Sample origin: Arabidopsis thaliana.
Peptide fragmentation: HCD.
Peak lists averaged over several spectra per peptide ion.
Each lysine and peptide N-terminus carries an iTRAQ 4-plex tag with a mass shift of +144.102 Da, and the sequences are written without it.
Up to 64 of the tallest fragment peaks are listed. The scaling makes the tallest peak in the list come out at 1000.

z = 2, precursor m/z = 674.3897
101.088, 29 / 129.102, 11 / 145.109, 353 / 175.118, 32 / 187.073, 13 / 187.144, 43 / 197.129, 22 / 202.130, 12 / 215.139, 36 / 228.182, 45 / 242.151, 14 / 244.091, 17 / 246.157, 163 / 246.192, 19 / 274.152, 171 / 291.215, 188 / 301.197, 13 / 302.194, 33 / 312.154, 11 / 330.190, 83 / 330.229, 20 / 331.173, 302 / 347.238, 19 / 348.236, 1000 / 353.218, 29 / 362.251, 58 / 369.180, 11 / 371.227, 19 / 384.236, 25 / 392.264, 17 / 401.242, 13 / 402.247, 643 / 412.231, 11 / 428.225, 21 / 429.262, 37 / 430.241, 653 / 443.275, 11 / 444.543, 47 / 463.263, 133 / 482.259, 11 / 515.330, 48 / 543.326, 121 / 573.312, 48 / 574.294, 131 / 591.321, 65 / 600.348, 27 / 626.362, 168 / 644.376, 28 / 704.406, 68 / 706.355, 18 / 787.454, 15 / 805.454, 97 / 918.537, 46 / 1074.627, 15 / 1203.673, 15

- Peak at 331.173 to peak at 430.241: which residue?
  The separation is 99.068, consistent with valine (V) at residue mass 99.068.

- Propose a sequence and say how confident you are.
  EGVITIQDGK (99%)

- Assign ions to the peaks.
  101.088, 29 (none) / 129.102, 11 (none) / 145.109, 353 (whole tag) / 175.118, 32 (none) / 187.073, 13 (none) / 187.144, 43 (int. IT-CO) / 197.129, 22 (int. IT-H2O) / 202.130, 12 (none) / 215.139, 36 (int. IT) / 228.182, 45 (none) / 242.151, 14 (int. IQ) / 244.091, 17 (int. QD) / 246.157, 163 (a1) / 246.192, 19 (none) / 274.152, 171 (b1) / 291.215, 188 (y1) / 301.197, 13 (none) / 302.194, 33 (none) / 312.154, 11 (none) / 330.190, 83 (none) / 330.229, 20 (y2-H2O) / 331.173, 302 (b2) / 347.238, 19 (none) / 348.236, 1000 (y2) / 353.218, 29 (none) / 362.251, 58 (none) / 369.180, 11 (none) / 371.227, 19 (int. GVIT) / 384.236, 25 (none) / 392.264, 17 (none) / 401.242, 13 (none) / 402.247, 643 (a3) / 412.231, 11 (b3-H2O) / 428.225, 21 (none) / 429.262, 37 (none) / 430.241, 653 (b3) / 443.275, 11 (none) / 444.543, 47 (none) / 463.263, 133 (y3) / 482.259, 11 (none) / 515.330, 48 (a4) / 543.326, 121 (b4) / 573.312, 48 (y4-H2O) / 574.294, 131 (y4-NH3) / 591.321, 65 (y4) / 600.348, 27 (none) / 626.362, 168 (b5-H2O) / 644.376, 28 (b5) / 704.406, 68 (y5) / 706.355, 18 (none) / 787.454, 15 (none) / 805.454, 97 (y6) / 918.537, 46 (y7) / 1074.627, 15 (y9) / 1203.673, 15 (none)

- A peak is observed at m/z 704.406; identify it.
  The ion y5 accounts for m/z 704.406: the last 5 residues (IQDGK), charge 1+.

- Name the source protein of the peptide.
  Chaperonin CPN60, mitochondrial (CPN60, P29197), residues 202 to 211 (shared; other genes: 1).

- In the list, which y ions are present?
  y1, y2, y3, y4, y5, y6, y7 and y9.

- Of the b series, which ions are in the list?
  b1, b2, b3, b4 and b5.